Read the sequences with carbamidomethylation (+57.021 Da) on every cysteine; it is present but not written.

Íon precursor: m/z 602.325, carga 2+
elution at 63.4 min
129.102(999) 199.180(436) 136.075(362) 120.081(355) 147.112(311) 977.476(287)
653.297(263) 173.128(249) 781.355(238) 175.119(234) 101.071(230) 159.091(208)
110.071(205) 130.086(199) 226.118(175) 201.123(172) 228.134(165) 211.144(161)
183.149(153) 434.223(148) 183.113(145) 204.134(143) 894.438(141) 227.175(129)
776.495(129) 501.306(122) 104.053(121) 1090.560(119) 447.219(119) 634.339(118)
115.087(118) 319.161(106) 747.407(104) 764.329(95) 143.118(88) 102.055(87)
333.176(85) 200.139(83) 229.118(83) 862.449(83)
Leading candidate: ILDDLSLTGEK
Confidence: near certain, 99%
Not ruled out: -
Modifications: none
Chemical formula: C52H90N12O20
Theoretical neutral mass: 1202.6394 Da
Share of listed intensity explained: 39%
Bonds covered: 7 of 10
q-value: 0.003
From protein: Dysferlin (DYSF, O75923)
Position in protein: 1824-1834
Protein's organism: Homo sapiens
Precursor neutral mass: 1202.635 Da
Stretches of unproven order: D4-L5, S6-L7, G9-E10
Interpreted peaks: E immonium at 102.055, y1-H2O at 129.102, y1-NH3 at 130.086, y1 at 147.112, a2 at 199.180, b2 at 227.175, y3 at 333.176, y4 at 434.223, y6 at 634.339, y8 at 862.449, y9 at 977.476, y10 at 1090.560

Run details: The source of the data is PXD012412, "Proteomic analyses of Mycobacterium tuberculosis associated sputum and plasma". Species in the dataset: Mycobacterium tuberculosis and Homo sapiens. Sample details: extract: FASP tryptic digest. The enzyme used for digestion was trypsin. Run on Q Exactive, fragmented with HCD.